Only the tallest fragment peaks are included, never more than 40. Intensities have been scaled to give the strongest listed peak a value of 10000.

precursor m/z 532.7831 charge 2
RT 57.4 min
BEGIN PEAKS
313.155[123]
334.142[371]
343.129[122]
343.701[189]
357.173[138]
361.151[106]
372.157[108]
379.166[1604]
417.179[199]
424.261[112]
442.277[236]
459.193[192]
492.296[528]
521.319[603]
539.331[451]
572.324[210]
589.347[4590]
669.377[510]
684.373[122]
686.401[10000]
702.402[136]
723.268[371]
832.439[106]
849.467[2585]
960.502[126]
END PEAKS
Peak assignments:
ion	m/z
y4	492.296
y5 +P	589.347
y6 +P	686.401
y6²⁺	343.701
y7 +Y	849.467
b3 +SQY	379.166
y5-NH3	572.324
y6-NH3	669.377
y7-NH3	832.439
y8-NH3	960.502
b3-H2O	361.151
b4-NH3	459.193
internal PPLGR	521.319
Best candidate: SQYPPLGRF (95%)
Formula: C50H73N13O13
Theoretical neutral mass: 1063.5451 Da
Mass error: +6.2 ppm
Intensity explained: 90%
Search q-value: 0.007
Protein: Elongation factor 1-alpha 2 (Cadr_000020842, A0A5N4CTU9)
Residues: 459-467
Organism: Camelus dromedarius
Neutral mass: 1063.552 Da
Order not fixed by the main ion series: S1-Q2, L6-F9

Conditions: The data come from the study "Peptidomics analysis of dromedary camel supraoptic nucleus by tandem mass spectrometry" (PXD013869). This sample is of Camelus dromedarius origin. Experimental condition: run type: fraction series; material: supraoptic nucleus; setting: winter; extract: aqueous 2,5-dihydroxybenzoic acid extract, C18 HPLC fraction. The peptides under study were measured in the absence of a protease digestion step. The instrument in this experiment was impact HD.